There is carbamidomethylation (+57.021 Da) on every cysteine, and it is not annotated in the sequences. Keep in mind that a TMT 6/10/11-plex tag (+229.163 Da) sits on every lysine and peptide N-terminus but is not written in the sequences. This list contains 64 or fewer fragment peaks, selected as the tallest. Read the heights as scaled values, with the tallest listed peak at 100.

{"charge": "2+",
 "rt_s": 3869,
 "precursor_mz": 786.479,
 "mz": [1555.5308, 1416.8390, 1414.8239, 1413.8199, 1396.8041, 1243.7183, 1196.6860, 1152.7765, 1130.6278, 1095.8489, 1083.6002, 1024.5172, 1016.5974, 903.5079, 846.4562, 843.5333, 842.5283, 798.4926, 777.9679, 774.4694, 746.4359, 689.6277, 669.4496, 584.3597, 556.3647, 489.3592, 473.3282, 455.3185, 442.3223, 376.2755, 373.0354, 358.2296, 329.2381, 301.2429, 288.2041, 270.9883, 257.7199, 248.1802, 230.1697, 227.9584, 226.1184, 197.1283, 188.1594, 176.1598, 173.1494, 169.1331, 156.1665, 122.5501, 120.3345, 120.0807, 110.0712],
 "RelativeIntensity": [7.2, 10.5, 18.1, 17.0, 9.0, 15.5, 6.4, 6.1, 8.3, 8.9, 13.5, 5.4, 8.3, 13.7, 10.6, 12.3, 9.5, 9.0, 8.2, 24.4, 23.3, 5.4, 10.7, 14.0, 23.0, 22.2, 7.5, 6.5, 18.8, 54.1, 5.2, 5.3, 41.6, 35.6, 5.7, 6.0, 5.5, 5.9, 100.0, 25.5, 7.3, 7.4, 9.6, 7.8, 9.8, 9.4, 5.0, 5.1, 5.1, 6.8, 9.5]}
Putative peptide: VLNLEGNNIK 99%
Elemental formula: C64[13C]8H124N16[15N]2O20
Theoretical neutral mass: 1570.9448 Da
Intensity explained: 57%
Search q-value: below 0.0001
Ions assigned: whole tag at 230.1697, a1 at 301.2429, b1 at 329.2381, y1 at 376.2755, b2 at 442.3223, y2 at 489.3592, b3 at 556.3647, b4 at 669.4496, y5 at 774.4694, precursor-NH3++ at 777.9679, b5 at 798.4926, y6 at 903.5079, y7 at 1016.5974, b8 at 1083.6002, y8 at 1130.6278, b9 at 1196.6860, y9 at 1243.7183

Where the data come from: The sample is from Drosophila melanogaster. Recorded for this sample: material: embryos; time: 18-24 h after egg laying; extract: anti-HA immunoprecipitation; mixed conditions: BRWD3-HA IP and Oregon-R control IP, 3 replicates each. Digestion of the proteins employed trypsin. The mass spectrometer used was Orbitrap Fusion, with HCD as the fragmentation method.